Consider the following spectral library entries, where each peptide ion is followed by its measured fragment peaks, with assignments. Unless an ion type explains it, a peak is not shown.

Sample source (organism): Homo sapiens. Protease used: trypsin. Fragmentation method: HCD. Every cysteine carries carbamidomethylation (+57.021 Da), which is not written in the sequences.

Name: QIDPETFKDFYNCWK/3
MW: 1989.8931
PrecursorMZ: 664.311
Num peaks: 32
101.072 40 a1
102.056 15 imm. E
120.082 89 imm. F
129.103 100 y1-H2O
130.087 14 y1-NH3
136.077 84 imm. Y
147.114 20 y1
159.093 28 imm. W
199.109 17 PE-CO internal
201.125 17 ID-CO internal
214.157 36 a2
225.125 20 b2-NH3
227.105 25 PE internal
229.120 14 ID internal
328.151 11 PET internal
333.194 16 y2
339.169 39 b3-H2O
545.585 21 y12+++
545.919 26 y12+++ M+1
580.765 14 y8++
607.269 26 y4
658.307 32 precursor-H2O+++
658.640 43 precursor-NH3+++
704.825 15 y10++
705.329 19 y10++ M+1
769.343 17 y11++
770.331 30 y5
817.873 59 y12++
875.383 19 y13++
917.399 20 y6
1032.431 42 y7
1160.520 15 y8
How sure: very strong, 99%

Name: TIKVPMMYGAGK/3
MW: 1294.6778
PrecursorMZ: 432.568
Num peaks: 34
129.103 56 y1-H2O
130.087 6 y1-NH3
136.076 46 imm. Y
147.113 9 y1
186.125 12 y2-H2O
187.109 2 y2-NH3
187.145 74 a2
197.130 2 b2-H2O
201.106 4 PM-CO internal
204.135 29 y2
215.140 15 b2
221.092 5 YG internal
228.172 8 KV internal
229.101 6 PM internal
242.186 2 IK internal
275.172 18 y3
325.225 5 b3-H2O
332.194 73 y4
343.236 5 b3
349.151 5 YGAG internal
352.133 2 MYG internal
360.143 4 PMM internal
424.293 7 b4-H2O
442.305 25 b4
456.267 17 KVPM internal
495.258 100 y5
539.358 17 b5
626.299 54 y6
652.392 5 b6-H2O
670.398 36 b6
757.339 2 y7
801.444 9 b7
854.393 23 y8
953.466 4 y9
How sure: very strong, 99%